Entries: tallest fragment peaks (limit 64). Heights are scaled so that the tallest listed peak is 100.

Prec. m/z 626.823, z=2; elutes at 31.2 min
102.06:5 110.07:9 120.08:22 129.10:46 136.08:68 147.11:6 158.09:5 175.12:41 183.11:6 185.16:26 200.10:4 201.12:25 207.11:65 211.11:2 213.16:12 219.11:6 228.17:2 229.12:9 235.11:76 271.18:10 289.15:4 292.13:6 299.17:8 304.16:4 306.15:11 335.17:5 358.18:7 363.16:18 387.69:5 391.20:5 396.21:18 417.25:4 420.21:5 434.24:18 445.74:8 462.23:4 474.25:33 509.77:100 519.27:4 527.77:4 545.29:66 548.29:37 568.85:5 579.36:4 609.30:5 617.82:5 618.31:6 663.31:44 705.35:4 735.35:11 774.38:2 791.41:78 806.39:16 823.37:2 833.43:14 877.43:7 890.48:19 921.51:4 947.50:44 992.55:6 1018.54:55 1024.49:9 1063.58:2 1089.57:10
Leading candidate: no confident match
Neutral mass: 1251.631 Da

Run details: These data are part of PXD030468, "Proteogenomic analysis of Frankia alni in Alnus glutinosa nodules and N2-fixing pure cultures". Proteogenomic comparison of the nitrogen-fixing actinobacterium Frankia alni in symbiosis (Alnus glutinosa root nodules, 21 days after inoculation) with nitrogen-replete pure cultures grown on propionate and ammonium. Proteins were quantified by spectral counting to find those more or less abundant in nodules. Sample details: organism: Frankia alni; strain: ACN14a. The peptides come from proteins digested with trypsin. Note that the instrument was Q Exactive HF.